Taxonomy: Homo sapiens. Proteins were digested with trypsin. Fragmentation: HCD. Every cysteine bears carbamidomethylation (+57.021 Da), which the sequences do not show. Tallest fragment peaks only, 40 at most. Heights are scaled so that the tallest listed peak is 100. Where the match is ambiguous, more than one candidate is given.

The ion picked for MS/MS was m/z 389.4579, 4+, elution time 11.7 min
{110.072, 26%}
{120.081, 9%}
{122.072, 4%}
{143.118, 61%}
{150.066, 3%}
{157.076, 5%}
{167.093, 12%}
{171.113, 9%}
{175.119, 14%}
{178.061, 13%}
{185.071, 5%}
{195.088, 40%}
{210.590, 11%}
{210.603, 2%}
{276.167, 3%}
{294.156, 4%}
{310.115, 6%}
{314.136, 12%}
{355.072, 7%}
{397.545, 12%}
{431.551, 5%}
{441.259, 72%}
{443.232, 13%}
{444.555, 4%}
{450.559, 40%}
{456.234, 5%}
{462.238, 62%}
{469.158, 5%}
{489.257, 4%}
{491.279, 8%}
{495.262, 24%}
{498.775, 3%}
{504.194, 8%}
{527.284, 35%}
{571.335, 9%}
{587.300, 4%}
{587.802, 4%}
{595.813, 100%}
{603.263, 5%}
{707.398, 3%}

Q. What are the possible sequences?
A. AVGHHGDGPRPWLR
Reliability: 99%
Could also be: n/a

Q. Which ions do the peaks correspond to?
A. 110.072 immonium H, 143.118 a2, 167.093 internal GH-CO, 171.113 b2, 175.119 y1, 195.088 internal GH, 294.156 internal VGH, 310.115 internal HGD, 397.545 y10+++, 441.259 y7++, 443.232 y11+++, 462.238 y12+++, 495.262 y13+++, 498.775 y8++, 527.284 y9++, 571.335 y4, 587.300 y10-NH3++, 587.802 y10-NH3++ 13C, 595.813 y10++

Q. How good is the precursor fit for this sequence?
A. A theoretical m/z of 389.4564 puts the error at +3.9 ppm.

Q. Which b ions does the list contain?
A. b2.

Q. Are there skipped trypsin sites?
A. Missed cleavages: none.

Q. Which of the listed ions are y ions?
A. y1, y4, y7, y8, y9, y10, y11, y12 and y13.